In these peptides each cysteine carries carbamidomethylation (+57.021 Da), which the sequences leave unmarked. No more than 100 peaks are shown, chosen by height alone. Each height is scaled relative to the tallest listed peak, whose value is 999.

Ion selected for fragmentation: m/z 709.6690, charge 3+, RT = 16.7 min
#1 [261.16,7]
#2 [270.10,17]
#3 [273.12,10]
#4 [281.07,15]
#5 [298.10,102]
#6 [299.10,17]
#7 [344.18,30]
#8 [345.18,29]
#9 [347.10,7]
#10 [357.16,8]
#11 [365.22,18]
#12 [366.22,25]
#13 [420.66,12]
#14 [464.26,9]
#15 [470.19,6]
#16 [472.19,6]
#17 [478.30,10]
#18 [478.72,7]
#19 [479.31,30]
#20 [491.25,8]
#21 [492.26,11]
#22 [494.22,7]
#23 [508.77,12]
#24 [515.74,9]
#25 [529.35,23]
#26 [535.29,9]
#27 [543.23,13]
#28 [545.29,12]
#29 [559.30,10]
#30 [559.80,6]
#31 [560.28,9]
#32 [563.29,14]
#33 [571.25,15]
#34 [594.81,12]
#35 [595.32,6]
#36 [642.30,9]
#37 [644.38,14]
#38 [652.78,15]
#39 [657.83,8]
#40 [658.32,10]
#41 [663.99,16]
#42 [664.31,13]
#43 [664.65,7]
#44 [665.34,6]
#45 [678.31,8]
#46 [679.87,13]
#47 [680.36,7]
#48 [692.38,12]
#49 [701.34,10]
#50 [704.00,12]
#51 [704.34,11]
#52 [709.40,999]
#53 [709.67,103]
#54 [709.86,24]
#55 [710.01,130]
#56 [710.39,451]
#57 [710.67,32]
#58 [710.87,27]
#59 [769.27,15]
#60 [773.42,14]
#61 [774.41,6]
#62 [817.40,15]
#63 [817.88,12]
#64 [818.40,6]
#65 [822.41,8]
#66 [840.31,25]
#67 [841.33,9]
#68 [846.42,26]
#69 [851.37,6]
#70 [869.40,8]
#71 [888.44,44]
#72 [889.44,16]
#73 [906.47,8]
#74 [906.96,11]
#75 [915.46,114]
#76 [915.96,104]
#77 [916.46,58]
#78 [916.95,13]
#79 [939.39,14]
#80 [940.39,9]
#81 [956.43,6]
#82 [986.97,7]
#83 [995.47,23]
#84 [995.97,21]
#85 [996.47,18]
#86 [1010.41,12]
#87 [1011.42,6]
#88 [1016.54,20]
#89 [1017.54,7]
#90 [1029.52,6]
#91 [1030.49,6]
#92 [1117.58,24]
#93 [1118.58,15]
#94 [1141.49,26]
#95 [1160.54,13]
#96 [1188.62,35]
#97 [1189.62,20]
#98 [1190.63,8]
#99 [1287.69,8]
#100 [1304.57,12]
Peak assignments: 529.35 y5, 644.38 y6, 773.42 y7, 888.44 y8, 1016.54 y9, 508.77 y9++, 1117.58 y10, 559.30 y10++, 1188.62 y11, 594.81 y11++, 1287.69 y12, 679.87 y13++, 817.40 y15++, 915.46 y17++, 995.47 y18++, 663.99 y18+++, 298.10 b2, 494.22 b4, 769.27 b6, 840.31 b7, 420.66 b7++, 939.39 b8, 470.19 b8++, 1010.41 b9, 906.47 y17-H2O++, 906.96 y17-NH3++, 986.97 y18-NH3++, 270.10 a2, 704.00 p-NH3+++, 709.67 p+++, 347.10 internal-CDA, 357.16 internal-CPV, 472.19 internal-PVCD, 299.10 b2 13C, 559.80 y10++ 13C, 595.32 y11++ 13C, 680.36 y13++ 13C, 710.01 p+++ 13C, 889.44 y8 13C, 915.96 y17++ 13C, 916.46 y17++ 13C2, 940.39 b8 13C, 995.97 y18++ 13C, 996.47 y18++ 13C2, 1011.42 b9 13C, 1017.54 y9 13C, 1189.62 y11 13C, 1190.63 y11 13C2
Putative peptide: HCPVCDAVATKDEDGAIIR, probability 99%
Modifications: only the fixed ones
Theoretical neutral mass: 2125.9885 Da
Precursor error: -1.6 ppm
Bonds covered: 12 of 18
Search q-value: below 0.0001
Protein match: DNA ligase (ligA, Q1D0P7)
Location: 411-429
Observed mass: 2125.985 Da
Stretches of unproven order: P3-V4, C5-D6, G15-R19

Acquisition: The sample was sourced from Myxococcus xanthus. Sample details: material: cells; treatment: biotin 100 µM and cephalexin 35 µg/ml; time: 4 h; medium: 1% CTT liquid medium; extract: streptavidin enrichment of biotinylated proteins, on-bead tryptic digest. Proteins were digested with trypsin. Note that the data were acquired on Orbitrap Exploris 480 with HCD fragmentation.